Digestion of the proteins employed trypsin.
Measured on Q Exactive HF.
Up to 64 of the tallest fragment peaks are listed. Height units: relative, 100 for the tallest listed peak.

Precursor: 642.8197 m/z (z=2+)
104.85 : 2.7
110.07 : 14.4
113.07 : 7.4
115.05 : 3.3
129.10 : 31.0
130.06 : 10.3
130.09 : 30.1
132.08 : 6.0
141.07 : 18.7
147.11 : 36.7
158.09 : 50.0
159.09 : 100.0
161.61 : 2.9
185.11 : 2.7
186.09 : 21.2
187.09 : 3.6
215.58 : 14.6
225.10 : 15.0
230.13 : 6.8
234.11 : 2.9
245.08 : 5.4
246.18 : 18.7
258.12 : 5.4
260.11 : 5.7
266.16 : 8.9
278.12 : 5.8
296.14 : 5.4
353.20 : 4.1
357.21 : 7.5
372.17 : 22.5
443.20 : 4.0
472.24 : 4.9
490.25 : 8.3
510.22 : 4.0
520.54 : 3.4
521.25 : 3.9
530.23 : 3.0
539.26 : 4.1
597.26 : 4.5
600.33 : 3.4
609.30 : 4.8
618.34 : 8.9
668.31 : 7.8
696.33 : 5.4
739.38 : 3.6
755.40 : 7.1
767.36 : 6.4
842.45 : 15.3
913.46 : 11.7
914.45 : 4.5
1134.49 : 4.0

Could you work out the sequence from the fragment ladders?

With a charge of 2+, the precursor at m/z 642.8197 amounts to 1283.625 Da as a neutral molecule.

y series, reading in from the C-terminus, initial value water plus a proton (19.018):
y1 147.11: +128.09 = K
y2 246.18: +99.07 = V
y4 490.25: +244.07 = a gap (could be D + E, or M(+15.99) + P, in either order)
y5 618.34: +128.09 = K
y6 755.40: +137.06 = H
y7 842.45: +87.05 = S
The whole peptide (MH+) lies 442.18 above the last y ion, matching residues left unassigned

b ions, from the N-terminus, starting at a proton (1.007):
b2 186.09: +185.08 = a gap (could be A + N, or G + Q, in either order)
b3 372.17: +186.08 = W
b4 443.20: +71.03 = A
b5 530.23: +87.03 = S

Reading, N- to C-terminus: (185.08 Da)WASHK(244.07 Da)VK (unresolved stretches are given as masses).

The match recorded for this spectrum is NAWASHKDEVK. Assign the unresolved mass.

185.08: NA, 185.080 by calculation
244.07: DE, 244.070 by calculation
Whole peptide: calculated 1283.626 Da, measured 1283.625.

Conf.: confident, 99%
Fragment annotation:
110.07 Imm-H
129.10 y1-18
130.09 y1-17
147.11 y1
158.09 a2
159.09 Imm-W
186.09 b2
225.10 int SH
230.13 int AW-28
245.08 int DE
246.18 y2
258.12 int AW
266.16 int HK
278.12 int ASH-18
296.14 int ASH
357.21 y3-18
372.17 b3
443.20 b4
472.24 y4-18
490.25 y4
530.23 b5
600.33 y5-18
618.34 y5
755.40 y6
842.45 y7
913.46 y8